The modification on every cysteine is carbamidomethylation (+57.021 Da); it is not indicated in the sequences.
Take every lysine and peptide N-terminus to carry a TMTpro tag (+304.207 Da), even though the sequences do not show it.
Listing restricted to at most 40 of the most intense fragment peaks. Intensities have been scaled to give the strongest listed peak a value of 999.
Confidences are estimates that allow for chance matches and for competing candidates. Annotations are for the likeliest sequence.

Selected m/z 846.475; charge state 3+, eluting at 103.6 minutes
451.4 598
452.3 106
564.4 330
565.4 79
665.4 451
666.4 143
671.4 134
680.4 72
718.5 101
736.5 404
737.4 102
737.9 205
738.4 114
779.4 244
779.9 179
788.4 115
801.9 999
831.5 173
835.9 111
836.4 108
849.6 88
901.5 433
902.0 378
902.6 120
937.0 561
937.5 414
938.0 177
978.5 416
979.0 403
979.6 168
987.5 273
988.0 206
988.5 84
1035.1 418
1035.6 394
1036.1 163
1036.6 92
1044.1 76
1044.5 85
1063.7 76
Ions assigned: y1 = 451.4, y2 = 564.4, y3 = 665.4, y4 = 736.5, y5 = 849.6, y7 = 1063.7, b9++ = 680.4, b10++ = 737.9, b11++ = 788.4, b13++ = 901.5, b14++ = 937.0, b15++ = 987.5, b16++ = 1044.5, y4-H2O = 718.5, y5-H2O = 831.5, b9-H2O++ = 671.4, b11-H2O++ = 779.4, b12-H2O++ = 835.9, b15-H2O++ = 978.5, b16-H2O++ = 1035.1, y1 M+1 = 452.3, y2 M+1 = 565.4, y3 M+1 = 666.4, y4 M+1 = 737.4
Candidates:
1. ICIESEHSVDTLLATLK, probability 0.99
Modifications: only the fixed ones
Chemical formula: C99[13C]14H191N23[15N]4O35S
Monoisotopic mass: 2536.4068 Da
Order not fixed by the main ion series: I1-V9

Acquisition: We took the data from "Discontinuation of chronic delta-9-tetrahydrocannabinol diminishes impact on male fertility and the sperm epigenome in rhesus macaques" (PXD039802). The sample derives from Macaca mulatta. Seminal fluid proteins digested on S-Trap micro with trypsin, labelled with TMTpro 18-plex in two plexes with pooled references; 2D reversed-phase fractionation (20 fractions), 140-min LC, Orbitrap Fusion SPS-MS3. Sample details: run type: fraction series; material: seminal fluid; mixed conditions: pre-THC, moderate THC, heavy THC and post-discontinuation samples plus pooled reference. Proteins were proteolysed with trypsin. Tandem mass spectra were obtained on Orbitrap Fusion. MS2 resolution: low (0.5 m/z tolerance).